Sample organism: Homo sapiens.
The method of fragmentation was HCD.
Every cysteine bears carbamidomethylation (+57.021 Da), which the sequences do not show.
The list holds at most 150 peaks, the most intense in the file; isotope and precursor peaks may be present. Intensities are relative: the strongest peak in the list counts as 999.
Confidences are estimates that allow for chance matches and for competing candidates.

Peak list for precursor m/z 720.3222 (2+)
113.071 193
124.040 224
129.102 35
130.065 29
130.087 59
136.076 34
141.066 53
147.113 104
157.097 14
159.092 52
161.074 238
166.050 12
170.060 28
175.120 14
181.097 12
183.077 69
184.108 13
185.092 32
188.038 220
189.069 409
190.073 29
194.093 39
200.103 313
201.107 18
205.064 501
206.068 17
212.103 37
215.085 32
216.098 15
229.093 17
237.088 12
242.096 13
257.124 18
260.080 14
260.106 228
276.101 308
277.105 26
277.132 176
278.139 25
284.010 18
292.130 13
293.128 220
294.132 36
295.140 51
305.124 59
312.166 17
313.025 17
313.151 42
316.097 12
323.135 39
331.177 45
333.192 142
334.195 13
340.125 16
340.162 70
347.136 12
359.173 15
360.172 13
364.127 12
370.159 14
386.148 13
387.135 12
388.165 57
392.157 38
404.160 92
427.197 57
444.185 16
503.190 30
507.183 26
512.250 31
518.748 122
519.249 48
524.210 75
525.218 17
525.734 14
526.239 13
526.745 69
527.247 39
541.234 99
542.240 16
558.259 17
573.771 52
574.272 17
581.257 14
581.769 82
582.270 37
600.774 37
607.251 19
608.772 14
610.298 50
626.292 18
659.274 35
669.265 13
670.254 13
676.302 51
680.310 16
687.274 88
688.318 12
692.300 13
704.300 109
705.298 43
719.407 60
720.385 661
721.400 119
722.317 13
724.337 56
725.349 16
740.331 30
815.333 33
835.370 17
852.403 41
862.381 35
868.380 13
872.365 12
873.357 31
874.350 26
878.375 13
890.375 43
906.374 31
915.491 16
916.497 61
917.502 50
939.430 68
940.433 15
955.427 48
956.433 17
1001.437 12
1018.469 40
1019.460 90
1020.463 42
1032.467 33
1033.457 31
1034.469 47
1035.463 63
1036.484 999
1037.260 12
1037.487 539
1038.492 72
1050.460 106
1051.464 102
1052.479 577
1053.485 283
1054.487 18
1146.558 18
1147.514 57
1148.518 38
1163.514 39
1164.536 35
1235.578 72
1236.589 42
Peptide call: GM(+15.99)AQPSQNNYWK, almost certain
Chemical formula: C62H90N18O20S | Share of listed intensity explained: 41% | From protein: Stromal cell-derived factor 2 (SDF2, Q99470) | Location: 178-189 | Organism: Homo sapiens | Stretches of unproven order: G1-M2, N9-Y10
Fragment assignments: y1 (147.11), y2 (333.19), y4 (610.30), y5 (724.34), y6 (852.40), y7 (939.43), y8 (1036.48), y8++ (518.75), y9 (1164.54), y10 (1235.58), b2 (205.06), b3 (276.10), b4 (404.16), y1-H2O (129.10), y1-NH3 (130.09), y6-NH3 (835.37), y8-H2O (1018.47), y8-NH3 (1019.46), y9-NH3 (1147.51), y9-H2O++ (573.77), b2-CH4SO (141.07), b3-CH4SO (212.10), b4-CH4SO (340.16), b4-H2O (386.15), b4-NH3 (387.14), precursor-CH4SO++ (688.32), QPS-H2O internal (295.14), QPS internal (313.15), M(+15.99)AQ internal (347.14), NNY internal (392.16), PSQN internal (427.20), SQNN internal (444.19), PSQNN internal (541.23), PSQNNY internal (704.30), Y immonium (136.08), W immonium (159.09), b2 isotope (206.07), b3 isotope (277.11), y2 isotope (334.20), y8++ isotope (519.25), PSQNN internal isotope (542.24), y9-H2O++ isotope (574.27), PSQNNY internal isotope (705.30), y7 isotope (940.43), y8-NH3 isotope (1020.46), y8 isotope (1037.49), y8 2nd isotope (1038.49), y9-NH3 isotope (1148.52), y10 isotope (1236.59)